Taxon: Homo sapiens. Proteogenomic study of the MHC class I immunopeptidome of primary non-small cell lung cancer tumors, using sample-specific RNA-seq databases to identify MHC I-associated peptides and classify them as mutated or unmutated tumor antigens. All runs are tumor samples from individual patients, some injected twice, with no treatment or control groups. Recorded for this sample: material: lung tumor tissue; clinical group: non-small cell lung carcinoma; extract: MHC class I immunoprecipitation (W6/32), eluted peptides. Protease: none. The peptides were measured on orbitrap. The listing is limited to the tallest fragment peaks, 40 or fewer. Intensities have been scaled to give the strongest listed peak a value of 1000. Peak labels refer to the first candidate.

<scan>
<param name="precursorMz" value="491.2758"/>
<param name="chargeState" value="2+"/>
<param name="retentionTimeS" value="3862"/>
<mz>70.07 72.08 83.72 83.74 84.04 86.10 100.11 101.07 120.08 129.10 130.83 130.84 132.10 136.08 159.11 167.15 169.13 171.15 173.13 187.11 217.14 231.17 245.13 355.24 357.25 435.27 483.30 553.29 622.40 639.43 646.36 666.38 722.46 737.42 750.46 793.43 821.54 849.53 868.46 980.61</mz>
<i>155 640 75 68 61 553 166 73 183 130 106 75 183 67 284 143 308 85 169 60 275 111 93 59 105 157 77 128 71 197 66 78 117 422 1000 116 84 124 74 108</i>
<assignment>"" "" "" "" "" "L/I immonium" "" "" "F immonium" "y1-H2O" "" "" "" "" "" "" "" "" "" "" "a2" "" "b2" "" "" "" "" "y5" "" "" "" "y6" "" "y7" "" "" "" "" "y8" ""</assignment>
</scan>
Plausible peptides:
1) LMAISATFK (0.80)
2) IMALKFSTA (0.15)
The fragments do not clearly separate these candidates.
Precursor neutral mass: 980.537 Da
Further peaks fit a co-eluting peptide: VVRPLGQVL (2+), giving y1 132.10, y2 231.17, b3 355.24, b6 622.40, b7 750.46, b8 849.53